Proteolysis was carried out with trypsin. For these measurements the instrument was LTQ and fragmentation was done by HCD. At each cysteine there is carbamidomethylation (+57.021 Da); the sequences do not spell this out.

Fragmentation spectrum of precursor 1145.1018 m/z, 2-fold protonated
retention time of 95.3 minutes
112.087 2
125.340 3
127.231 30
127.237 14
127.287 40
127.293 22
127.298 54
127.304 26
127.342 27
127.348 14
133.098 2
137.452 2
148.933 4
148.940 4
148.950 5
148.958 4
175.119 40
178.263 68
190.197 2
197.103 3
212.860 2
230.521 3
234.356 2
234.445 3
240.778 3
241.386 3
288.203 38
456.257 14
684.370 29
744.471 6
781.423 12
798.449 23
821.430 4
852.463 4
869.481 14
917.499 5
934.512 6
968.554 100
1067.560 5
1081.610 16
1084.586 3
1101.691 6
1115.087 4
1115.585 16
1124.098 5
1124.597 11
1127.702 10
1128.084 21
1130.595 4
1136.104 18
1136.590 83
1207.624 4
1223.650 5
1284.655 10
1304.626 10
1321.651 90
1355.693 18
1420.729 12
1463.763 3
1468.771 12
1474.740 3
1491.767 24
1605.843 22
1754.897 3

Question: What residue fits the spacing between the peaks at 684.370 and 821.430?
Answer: Measured gap 137.060 versus residue mass 137.059: a match to histidine (H).

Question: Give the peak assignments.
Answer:
175.12	y1 +R
288.20	y2 +I
798.45	y7
869.48	y8 +A
968.55	y9 +V
1284.66	y12 +SND
1355.69	y13 +A
1468.77	y14 +I
1605.84	y15 +H
456.26	b4
684.37	b6 +VE
821.43	b7 +H
934.51	b8 +I
1321.65	b12
1420.73	b13 +V
1491.77	b14 +A
781.42	y7-NH3
852.46	y8-NH3
197.10	b2-NH3
1304.63	b12-NH3
1474.74	b14-NH3
1463.76	a14
1136.10	prec-H2O++
1136.59	prec-NH3++
112.09	R-NH3 immonium

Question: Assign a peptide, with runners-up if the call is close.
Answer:
- GRLEVEHIASNDVAPGVQEIR: 0.99